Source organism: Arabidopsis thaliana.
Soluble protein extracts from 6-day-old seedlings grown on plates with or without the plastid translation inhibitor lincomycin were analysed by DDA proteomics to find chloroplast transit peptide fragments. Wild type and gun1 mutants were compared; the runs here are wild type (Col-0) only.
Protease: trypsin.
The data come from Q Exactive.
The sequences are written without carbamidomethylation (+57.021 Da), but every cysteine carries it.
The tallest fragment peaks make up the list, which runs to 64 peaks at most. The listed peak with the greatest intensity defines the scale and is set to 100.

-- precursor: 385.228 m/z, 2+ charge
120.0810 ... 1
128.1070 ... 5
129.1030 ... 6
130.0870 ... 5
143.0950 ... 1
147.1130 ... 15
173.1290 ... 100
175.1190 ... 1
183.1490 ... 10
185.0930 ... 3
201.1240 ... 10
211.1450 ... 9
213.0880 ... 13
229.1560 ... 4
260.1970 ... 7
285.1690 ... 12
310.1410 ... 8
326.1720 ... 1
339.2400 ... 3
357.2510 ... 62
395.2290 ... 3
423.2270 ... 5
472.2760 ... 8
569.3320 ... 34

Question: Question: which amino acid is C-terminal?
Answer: K, that is, lysine.

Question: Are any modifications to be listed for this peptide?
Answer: Negative.

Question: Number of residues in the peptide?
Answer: Number of residues: 7.

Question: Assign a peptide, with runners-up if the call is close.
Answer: SLPDPLK, near certain, 98%

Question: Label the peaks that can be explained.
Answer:
m/z 147.1130: y1
m/z 260.1970: y2
m/z 357.2510: y3
m/z 472.2760: y4
m/z 569.3320: y5
m/z 285.1690: y5²⁺
m/z 201.1240: b2
m/z 129.1030: y1-H2O
m/z 130.0870: y1-NH3
m/z 339.2400: y3-H2O
m/z 173.1290: a2
m/z 183.1490: internal LP-CO
m/z 185.0930: internal PD-CO
m/z 211.1450: internal LP
m/z 213.0880: internal PD
m/z 310.1410: internal PDP
m/z 326.1720: internal LPD
m/z 423.2270: internal LPDP

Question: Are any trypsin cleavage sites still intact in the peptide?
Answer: Zero.

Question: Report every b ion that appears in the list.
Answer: b2.

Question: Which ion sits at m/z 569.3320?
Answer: Ion: y5. m/z: 569.3320. Corresponds to the last 5 residues (PDPLK), charge 1+.

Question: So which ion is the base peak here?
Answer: The ion a2 accounts for m/z 173.1290: the first 2 residues (SL), charge 1+, minus CO.